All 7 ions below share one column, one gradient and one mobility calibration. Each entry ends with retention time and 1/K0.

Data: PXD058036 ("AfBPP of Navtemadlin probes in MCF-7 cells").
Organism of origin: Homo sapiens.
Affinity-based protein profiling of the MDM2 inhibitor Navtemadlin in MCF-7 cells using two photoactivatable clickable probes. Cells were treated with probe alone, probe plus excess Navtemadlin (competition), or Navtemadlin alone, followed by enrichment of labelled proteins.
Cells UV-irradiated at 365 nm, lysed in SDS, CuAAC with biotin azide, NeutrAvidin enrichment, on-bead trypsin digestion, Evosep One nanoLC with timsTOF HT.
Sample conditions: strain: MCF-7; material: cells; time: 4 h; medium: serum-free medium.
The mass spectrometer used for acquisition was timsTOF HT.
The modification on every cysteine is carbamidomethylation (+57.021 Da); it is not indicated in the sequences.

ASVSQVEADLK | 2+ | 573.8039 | 8.7 min | 0.856
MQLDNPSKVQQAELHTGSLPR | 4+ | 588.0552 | 9.5 min | 0.890
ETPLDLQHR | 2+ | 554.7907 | 6.8 min | 0.859
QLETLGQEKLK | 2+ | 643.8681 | 7.3 min | 0.960
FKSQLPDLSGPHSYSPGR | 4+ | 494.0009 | 9.5 min | 0.855
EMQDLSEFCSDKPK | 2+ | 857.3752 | 8.6 min | 1.105
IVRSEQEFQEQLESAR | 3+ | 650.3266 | 9.6 min | 0.852